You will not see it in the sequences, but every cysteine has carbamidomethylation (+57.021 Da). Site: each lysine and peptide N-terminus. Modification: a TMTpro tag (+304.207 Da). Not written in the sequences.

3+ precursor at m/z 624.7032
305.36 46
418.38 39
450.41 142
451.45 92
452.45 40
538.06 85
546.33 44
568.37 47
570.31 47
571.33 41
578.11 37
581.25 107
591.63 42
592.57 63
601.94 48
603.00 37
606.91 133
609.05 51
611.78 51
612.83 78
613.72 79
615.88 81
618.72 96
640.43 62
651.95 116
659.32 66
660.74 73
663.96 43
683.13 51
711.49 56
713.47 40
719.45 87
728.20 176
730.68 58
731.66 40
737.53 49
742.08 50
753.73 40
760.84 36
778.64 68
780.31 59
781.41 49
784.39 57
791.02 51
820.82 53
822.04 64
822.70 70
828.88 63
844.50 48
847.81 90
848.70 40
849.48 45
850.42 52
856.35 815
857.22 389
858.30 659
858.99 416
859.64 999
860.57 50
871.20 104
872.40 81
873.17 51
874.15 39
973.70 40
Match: IQLANEEYKR
Posterior probability: 90%
Close rivals: n/a
Bond coverage: 5 of 9
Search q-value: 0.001
Source protein: Vacuolar ATPase assembly protein VMA12 (VMA12, Q8N511)
Observed mass: 1871.088 Da
Order taken from the database: A4-N5, E7-R10
Ion assignments:
450.41,y4++
663.96,y8++
728.20,y9++
418.38,b1
546.33,b2
659.32,b3
844.50,b5
973.70,b6
618.72,precursor-H2O+++

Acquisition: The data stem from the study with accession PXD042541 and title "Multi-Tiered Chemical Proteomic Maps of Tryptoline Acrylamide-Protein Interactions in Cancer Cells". Sample: Homo sapiens. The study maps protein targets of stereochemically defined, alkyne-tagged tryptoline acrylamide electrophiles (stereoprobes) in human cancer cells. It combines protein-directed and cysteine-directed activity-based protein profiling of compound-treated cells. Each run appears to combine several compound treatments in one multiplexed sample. Conditions of this sample: strain: Ramos; material: cells. Proteins were subjected to digestion with trypsin. MS/MS fragmentation: CID. Fragment m/z values are accurate only to about 0.5.